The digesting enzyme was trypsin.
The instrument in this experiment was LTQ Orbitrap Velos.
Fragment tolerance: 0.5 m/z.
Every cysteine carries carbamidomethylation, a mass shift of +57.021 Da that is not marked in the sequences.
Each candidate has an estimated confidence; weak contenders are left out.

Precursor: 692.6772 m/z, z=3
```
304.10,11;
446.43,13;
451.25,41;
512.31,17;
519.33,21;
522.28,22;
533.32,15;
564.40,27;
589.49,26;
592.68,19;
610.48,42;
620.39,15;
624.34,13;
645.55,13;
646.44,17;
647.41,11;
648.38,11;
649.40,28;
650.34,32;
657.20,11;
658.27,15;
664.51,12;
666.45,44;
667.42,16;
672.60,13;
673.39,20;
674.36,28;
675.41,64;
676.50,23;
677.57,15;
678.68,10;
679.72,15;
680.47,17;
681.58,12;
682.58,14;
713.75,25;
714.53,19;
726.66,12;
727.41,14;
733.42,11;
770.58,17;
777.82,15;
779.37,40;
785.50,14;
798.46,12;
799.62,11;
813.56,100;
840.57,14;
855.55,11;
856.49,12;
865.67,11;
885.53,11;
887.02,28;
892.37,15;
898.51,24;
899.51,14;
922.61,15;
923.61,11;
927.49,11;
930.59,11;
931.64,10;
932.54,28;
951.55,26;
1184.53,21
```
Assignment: VLADLSQAEQELEQAFER, probability 0.99
Mods: none
Precursor error: -3.5 ppm
Observed mass: 2075.010 Da
Stretches of unproven order: V1-L2, A3-L5, S6-Q7, Q10-E11
Peak labels:
* 304.10 = y2 +ER
* 451.25 = y3 +F
* 522.28 = y4 +A
* 650.34 = y5 +Q
* 779.37 = y6 +E
* 892.37 = y7 +L
* 675.41 = y11++
* 932.54 = y16++
* 512.31 = b5
* 727.41 = b7 +SQ
* 798.46 = b8 +A
* 927.49 = b9 +E
* 1184.53 = b11 +QE
* 649.40 = b12++ +L
* 777.82 = b14++ +EQ
* 813.56 = b15++ +A
* 887.02 = b16++ +F
* 951.55 = b17++ +E
* 666.45 = y11-H2O++